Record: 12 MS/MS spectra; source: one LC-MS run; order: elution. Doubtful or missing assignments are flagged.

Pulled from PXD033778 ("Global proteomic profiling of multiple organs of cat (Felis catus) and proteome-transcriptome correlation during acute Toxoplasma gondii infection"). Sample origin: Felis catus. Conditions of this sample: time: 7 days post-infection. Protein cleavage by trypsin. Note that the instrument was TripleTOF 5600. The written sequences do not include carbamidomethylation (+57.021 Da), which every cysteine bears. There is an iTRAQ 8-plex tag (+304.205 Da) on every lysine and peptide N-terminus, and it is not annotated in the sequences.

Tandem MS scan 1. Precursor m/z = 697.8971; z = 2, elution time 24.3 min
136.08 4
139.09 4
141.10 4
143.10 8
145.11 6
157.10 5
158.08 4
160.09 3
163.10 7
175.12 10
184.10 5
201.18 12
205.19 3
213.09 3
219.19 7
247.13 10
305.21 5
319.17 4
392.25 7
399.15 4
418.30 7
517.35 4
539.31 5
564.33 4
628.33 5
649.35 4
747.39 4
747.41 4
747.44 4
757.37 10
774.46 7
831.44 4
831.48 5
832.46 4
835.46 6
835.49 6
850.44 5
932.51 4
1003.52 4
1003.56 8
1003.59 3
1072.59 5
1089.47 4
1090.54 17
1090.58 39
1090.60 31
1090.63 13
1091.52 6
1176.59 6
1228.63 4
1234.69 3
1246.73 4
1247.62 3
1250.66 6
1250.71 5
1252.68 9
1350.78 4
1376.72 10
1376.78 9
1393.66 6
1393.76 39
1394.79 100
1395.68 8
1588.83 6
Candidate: SATANTILGSR
Confidence: 90%
Lower-ranked matches: none
Annotation:
  175.12 y1
  319.17 y3
  392.25 b1
  564.33 b3
  831.48 y8
  832.46 b6-H2O
  932.51 y9
  1003.56 y10
  1394.79 parent

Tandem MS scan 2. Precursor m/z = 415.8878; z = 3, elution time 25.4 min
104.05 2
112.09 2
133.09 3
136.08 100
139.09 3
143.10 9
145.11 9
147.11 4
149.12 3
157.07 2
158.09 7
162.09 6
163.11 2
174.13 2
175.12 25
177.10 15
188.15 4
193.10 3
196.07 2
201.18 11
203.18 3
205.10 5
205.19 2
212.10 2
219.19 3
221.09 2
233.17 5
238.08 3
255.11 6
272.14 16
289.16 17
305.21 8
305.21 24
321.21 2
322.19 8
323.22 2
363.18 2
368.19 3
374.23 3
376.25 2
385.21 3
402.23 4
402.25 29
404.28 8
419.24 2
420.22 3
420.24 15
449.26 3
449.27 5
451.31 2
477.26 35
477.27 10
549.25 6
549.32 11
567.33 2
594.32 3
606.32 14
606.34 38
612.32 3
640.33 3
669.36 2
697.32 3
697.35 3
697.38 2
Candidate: unknown

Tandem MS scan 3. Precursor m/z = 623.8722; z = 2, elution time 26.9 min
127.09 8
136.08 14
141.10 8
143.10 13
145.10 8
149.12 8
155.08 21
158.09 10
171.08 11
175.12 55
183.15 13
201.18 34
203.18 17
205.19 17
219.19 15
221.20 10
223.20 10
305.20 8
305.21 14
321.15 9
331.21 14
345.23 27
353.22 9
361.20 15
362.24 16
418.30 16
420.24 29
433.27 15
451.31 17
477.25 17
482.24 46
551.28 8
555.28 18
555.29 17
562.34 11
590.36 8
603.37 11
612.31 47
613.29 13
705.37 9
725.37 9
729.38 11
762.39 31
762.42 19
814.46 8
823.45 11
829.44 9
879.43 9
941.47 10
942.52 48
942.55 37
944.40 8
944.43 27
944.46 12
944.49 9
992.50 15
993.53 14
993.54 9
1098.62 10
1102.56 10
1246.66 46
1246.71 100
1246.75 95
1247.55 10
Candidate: GAVAIADAVR
Confidence: 90%
Lower-ranked matches: none
Annotation:
  158.09 y1-NH3
  175.12 y1
  305.21 tag ion
  345.23 y3
  362.24 b1
  433.27 b2
  603.37 b4
  1246.75 parent

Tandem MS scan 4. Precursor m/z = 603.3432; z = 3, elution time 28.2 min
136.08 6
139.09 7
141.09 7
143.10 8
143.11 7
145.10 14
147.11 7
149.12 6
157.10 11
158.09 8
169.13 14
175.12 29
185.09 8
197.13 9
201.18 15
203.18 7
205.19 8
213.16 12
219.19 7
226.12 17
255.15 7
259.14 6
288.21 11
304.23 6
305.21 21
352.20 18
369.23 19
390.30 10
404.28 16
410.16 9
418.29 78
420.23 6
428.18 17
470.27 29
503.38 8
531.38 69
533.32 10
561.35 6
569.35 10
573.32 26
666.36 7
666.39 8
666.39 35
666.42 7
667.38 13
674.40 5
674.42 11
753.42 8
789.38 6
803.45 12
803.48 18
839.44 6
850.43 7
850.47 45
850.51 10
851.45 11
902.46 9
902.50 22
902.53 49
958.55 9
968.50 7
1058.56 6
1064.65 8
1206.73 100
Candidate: ILPQSDPSPVTPPR
Confidence: 99%
Lower-ranked matches: none
Annotation:
  158.09 y1-NH3
  175.12 y1
  255.15 y2-NH3
  352.20 y3-NH3
  369.23 y3
  390.30 a1
  418.29 b1
  428.18 int PQSD
  470.27 y4
  503.38 a2
  531.38 b2
  569.35 y5
  666.39 y6
  753.42 y7
  850.47 y8
  958.55 b6

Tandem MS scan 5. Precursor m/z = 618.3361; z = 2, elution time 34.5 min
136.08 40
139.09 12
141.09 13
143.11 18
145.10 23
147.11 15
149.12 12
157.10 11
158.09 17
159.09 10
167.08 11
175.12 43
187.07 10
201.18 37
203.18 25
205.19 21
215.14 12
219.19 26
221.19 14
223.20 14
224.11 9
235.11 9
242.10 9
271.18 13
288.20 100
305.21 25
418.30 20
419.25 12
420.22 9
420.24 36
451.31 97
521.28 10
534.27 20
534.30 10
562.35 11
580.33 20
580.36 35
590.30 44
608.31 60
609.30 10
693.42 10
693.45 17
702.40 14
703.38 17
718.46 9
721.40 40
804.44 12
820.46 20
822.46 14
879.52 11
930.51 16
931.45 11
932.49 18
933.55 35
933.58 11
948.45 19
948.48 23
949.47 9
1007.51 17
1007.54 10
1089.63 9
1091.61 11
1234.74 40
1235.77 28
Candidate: NDWLDLR
Confidence: 90%
Lower-ranked matches: none
Annotation:
  158.09 y1-NH3
  159.09 Imm-W
  175.12 y1
  271.18 y2-NH3
  288.20 y2
  305.21 tag ion
  419.25 b1
  534.27 b2
  702.40 y5
  931.45 b5-NH3
  948.48 b5

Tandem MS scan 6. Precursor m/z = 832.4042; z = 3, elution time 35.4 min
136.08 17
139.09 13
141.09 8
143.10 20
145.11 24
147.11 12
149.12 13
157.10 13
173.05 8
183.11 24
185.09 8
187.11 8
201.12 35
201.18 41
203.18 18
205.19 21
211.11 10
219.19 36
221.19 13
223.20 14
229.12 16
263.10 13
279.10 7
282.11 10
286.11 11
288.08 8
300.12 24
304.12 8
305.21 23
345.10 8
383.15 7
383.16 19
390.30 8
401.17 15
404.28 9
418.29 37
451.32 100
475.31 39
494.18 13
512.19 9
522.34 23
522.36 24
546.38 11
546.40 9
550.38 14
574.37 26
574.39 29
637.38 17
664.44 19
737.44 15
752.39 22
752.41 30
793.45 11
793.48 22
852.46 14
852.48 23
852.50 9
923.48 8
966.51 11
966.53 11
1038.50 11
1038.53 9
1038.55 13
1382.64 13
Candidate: LGVYDADGDGDFDVDDAK
Confidence: 99%
Lower-ranked matches: none
Annotation:
  136.08 Imm-Y
  305.21 tag ion
  345.10 int DGDG
  390.30 a1
  401.17 int VDDA
  418.29 b1
  451.32 y1
  475.31 b2
  522.36 y2
  546.40 a3
  574.39 b3
  637.38 y3
  737.44 b4
  752.41 y4
  852.48 b5
  966.51 y6
  1038.55 b7
  1382.64 b11

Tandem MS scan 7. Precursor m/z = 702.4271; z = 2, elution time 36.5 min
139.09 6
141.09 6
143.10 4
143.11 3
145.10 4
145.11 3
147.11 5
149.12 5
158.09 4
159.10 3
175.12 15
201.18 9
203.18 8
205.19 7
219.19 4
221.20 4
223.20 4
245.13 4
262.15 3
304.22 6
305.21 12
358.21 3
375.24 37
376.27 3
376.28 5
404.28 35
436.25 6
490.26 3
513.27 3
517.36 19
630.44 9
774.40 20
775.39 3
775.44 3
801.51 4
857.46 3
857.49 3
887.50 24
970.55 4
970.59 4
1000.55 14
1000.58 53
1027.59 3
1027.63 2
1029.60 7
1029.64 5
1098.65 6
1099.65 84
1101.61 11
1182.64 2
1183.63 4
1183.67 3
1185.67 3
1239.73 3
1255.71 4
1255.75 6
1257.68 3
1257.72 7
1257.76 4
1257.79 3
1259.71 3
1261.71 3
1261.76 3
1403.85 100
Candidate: VLIGNIDLSR
Confidence: 99%
Lower-ranked matches: none
Annotation:
  158.09 y1-NH3
  175.12 y1
  245.13 y2-NH3
  262.15 y2
  358.21 y3-NH3
  375.24 y3
  376.28 a1
  404.28 b1
  490.26 y4
  517.36 b2
  630.44 b3
  774.40 y7
  801.51 b5
  887.50 y8
  1000.58 y9
  1029.64 b7
  1403.85 parent

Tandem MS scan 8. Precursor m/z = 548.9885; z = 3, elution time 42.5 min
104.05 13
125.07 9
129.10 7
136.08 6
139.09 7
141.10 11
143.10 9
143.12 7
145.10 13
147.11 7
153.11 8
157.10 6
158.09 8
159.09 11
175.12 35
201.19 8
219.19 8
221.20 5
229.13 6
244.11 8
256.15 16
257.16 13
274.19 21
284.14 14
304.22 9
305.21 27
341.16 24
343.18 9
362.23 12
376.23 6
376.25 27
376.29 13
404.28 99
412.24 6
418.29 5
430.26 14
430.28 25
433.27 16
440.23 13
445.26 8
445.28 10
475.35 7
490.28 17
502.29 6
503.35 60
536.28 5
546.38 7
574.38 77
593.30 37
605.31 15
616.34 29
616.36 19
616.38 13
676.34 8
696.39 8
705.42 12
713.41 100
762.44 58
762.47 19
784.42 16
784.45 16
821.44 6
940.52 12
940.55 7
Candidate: VVAMGVAPWGVVR
Confidence: 99%
Lower-ranked matches: none
Annotation:
  104.05 Imm-M
  158.09 y1-NH3
  159.09 Imm-W
  175.12 y1
  244.11 int WG
  256.15 int PW-CO
  257.16 y2-NH3
  274.19 y2
  284.14 int PW
  305.21 tag ion
  341.16 int PWG
  343.18 int WGV
  376.29 a1
  404.28 b1
  430.28 y4
  440.23 int PWGV
  475.35 a2
  503.35 b2
  536.28 y10++
  546.38 a3
  574.38 b3
  616.36 y5
  696.39 y6-NH3
  705.42 b4
  713.41 y6
  762.44 b5
  784.45 y7
  940.55 y9

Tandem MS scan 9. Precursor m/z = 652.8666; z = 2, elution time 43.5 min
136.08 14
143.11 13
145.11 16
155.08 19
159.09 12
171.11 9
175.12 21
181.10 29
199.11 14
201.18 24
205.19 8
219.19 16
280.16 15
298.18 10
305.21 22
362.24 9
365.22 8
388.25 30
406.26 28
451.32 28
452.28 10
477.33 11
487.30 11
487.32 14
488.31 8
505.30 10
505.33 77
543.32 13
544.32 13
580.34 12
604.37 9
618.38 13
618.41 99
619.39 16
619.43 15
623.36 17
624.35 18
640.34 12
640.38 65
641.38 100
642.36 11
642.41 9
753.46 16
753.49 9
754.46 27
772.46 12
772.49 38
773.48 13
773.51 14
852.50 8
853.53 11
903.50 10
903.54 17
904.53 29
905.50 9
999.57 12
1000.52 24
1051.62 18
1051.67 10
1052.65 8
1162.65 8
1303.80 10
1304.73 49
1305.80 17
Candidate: FLTYFPGR
Confidence: 90%
Lower-ranked matches: none
Annotation:
  136.08 Imm-Y
  175.12 y1
  305.21 tag ion
  452.28 b1
  1304.73 parent
Further peaks fit a co-eluting peptide: TVIPGMPTVIPPGLTR/3 at m/z 651.72, with b2 505.33, y5 543.32, b3 618.41, y6 640.38, y7 753.46, b5 772.49

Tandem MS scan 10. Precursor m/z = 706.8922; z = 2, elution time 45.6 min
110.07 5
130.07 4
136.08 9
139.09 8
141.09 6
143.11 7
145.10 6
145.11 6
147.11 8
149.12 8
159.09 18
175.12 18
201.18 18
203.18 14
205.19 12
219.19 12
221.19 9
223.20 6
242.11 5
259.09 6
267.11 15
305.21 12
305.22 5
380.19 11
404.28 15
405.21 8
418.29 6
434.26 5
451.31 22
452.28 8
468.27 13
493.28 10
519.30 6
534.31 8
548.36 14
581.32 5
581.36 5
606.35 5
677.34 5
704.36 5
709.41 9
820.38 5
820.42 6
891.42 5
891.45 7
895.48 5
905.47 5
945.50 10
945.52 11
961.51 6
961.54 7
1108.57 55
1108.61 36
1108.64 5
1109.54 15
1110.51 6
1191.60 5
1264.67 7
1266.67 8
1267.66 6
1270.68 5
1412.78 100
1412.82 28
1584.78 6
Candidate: YLQWLTER
Confidence: 90%
Lower-ranked matches: none
Annotation:
  136.08 Imm-Y
  159.09 Imm-W
  175.12 y1
  405.21 y3
  468.27 b1
  581.36 b2
  704.36 y5
  709.41 b3
  945.52 y7

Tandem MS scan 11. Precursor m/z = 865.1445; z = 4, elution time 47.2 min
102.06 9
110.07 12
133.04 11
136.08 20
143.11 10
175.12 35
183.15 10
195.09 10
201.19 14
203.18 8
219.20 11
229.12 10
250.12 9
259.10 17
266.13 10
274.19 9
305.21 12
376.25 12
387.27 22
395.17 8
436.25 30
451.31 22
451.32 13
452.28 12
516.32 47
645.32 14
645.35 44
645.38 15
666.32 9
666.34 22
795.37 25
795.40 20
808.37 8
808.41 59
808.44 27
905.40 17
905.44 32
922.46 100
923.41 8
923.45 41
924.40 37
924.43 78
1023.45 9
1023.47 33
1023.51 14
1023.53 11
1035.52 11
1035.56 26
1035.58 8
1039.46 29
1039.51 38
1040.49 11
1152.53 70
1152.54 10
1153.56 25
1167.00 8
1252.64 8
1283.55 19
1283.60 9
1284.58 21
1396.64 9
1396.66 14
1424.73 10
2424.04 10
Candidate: MTEEEVEMLVAGHEDSNGCINYEELVR
Confidence: 90%
Lower-ranked matches: none
Annotation:
  102.06 Imm-E
  110.07 Imm-H
  133.04 Imm-C(cam)
  136.08 Imm-Y
  175.12 y1
  195.09 int GH
  229.12 int EV
  259.10 int EE
  266.13 int AGH
  274.19 y2
  387.27 y3
  436.25 b1
  516.32 y4
  645.35 y5
  666.34 b3
  795.40 b4
  808.41 y6
  905.44 y7-NH3
  922.46 y7
  924.43 b5
  1023.51 b6
  1035.56 y8
  1152.54 b7
  1283.60 b8
  1396.64 y24++
  1396.66 b9

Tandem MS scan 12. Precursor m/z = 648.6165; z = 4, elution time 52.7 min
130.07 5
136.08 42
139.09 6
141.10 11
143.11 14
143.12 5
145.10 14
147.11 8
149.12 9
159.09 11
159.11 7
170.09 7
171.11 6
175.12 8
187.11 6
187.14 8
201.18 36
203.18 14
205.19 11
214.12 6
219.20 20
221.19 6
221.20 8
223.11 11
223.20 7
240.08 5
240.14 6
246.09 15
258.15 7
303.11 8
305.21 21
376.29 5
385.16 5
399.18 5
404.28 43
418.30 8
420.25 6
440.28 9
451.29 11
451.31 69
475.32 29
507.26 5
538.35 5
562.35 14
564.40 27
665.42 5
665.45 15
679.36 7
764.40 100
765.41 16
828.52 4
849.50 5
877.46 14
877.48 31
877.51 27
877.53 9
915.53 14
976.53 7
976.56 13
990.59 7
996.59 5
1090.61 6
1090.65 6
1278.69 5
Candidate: VASSDLVNMGISVVSYTLK
Confidence: 99%
Lower-ranked matches: none
Annotation:
  136.08 Imm-Y
  143.12 int GI-CO
  159.11 int SV-CO
  171.11 int GI
  187.11 int SV
  246.09 int NM
  258.15 int GIS
  305.21 tag ion
  376.29 a1
  404.28 b1
  451.31 y1
  475.32 b2
  562.35 b3
  564.40 y2
  665.45 y3
  764.40 b5
  828.52 y4
  849.50 a6
  877.48 b6
  915.53 y5
  976.56 b7
  996.59 y6-H2O
  1090.61 b8
  1278.69 b10